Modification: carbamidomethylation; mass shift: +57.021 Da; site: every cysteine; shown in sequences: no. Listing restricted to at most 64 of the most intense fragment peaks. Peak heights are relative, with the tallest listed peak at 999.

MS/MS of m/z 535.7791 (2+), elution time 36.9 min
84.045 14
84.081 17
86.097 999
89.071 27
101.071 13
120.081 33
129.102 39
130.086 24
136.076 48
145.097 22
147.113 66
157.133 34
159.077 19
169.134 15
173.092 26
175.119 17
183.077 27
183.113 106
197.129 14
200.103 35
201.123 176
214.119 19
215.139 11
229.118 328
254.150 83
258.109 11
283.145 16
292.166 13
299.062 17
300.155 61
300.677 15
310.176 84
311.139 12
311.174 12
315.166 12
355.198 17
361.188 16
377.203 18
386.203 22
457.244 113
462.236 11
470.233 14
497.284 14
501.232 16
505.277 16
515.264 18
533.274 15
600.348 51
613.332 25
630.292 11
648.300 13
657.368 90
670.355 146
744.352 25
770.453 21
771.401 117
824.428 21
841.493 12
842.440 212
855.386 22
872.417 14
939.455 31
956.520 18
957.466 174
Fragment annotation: 147.113 -> y1 +K; 310.176 -> y2 +Y; 457.244 -> y3 +F; 613.332 -> y5 +GV; 670.355 -> y6 +G; 771.401 -> y7 +T; 386.203 -> y7^2+; 842.440 -> y8 +A; 957.466 -> y9 +N[+0.9840]; 229.118 -> b2 +IN[+0.9840]; 300.155 -> b3 +A; 129.102 -> y1-H2O; 130.086 -> y1-NH3; 292.166 -> y2-H2O; 377.203 -> y7-H2O^2+; 824.428 -> y8-H2O; 939.455 -> y9-H2O; 470.233 -> y9-H2O^2+; 744.352 -> b8-NH3; 201.123 -> a2; 145.097 -> int AT-CO; 159.077 -> int TG; 173.092 -> int AT; 214.119 -> int GGV; 283.145 -> int FY-CO; 311.139 -> int FY; 315.166 -> int TGGV; 361.188 -> int GGVF; 84.081 -> imm(K-NH3); 86.097 -> imm(L/I); 120.081 -> imm(F); 136.076 -> imm(Y)
Hits:
1) IN[+0.9840]ATGGVFYK - 0.99
PTMs: deamidation on N2; Theoretical neutral mass: 1069.5444 Da; Protein match: Slr1618 protein (slr1618, P72896); Species: Synechocystis sp.; Precursor neutral mass: 1069.544 Da

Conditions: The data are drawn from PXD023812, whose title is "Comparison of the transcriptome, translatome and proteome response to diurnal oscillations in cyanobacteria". This sample is of Synechocystis sp. PCC 6803 substr. GT-I origin. The enzyme used for digestion was trypsin. MS/MS on Q Exactive HF, fragmentation by HCD.